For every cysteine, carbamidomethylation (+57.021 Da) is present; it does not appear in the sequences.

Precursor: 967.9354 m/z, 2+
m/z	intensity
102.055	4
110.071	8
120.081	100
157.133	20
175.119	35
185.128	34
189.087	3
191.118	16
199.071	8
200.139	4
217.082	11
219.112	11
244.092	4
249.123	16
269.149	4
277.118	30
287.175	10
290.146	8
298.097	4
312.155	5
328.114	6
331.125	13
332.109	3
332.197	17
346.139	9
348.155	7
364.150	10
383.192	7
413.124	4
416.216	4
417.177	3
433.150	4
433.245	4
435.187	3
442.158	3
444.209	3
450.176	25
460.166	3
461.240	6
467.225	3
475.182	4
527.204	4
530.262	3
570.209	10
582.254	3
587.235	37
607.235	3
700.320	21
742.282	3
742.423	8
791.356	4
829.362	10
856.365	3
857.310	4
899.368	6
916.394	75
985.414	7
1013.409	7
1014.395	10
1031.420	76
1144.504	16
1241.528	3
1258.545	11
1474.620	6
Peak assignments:
ion	m/z
imm. E	102.055
imm. H	110.071
imm. F	120.081
a2	157.133
y1	175.119
b2	185.128
ES-CO internal	189.087
AF-CO internal	191.118
ES-H2O internal	199.071
ES internal	217.082
AF internal	219.112
EN internal	244.092
FE-CO internal	249.123
FE internal	277.118
y2	290.146
HC internal	298.097
SEN internal	331.125
N[+0.9840]SE internal	332.109
b3	332.197
FES-H2O internal	346.139
AFE internal	348.155
FES internal	364.150
HCD internal	413.124
y3-NH3	433.150
a4	433.245
AFES internal	435.187
SENI internal	444.209
y3	450.176
ESEN internal	460.166
b4	461.240
SEIH internal	467.225
b5-H2O	530.262
y4-NH3	570.209
y4	587.235
y5	700.320
b7	791.356
y6	829.362
y7-NH3	899.368
y7	916.394
y8-H2O	1013.409
y8-NH3	1014.395
y8	1031.420
y9	1144.504
y10-NH3	1241.528
y10	1258.545
y12	1474.620
Peptide call: LAFESENIN[+0.9840]SEIHCDR (confidence 99%)
Mods: deamidation on N9 | Precursor error: +4.5 ppm | Matched intensity: 90% | Organism: Homo sapiens | Precursor neutral mass: 1933.856 Da | Order taken from the database: L1-A2, S5-E6

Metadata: Organism: Homo sapiens. Digestion of the proteins employed trypsin. Which fragmentation method? HCD.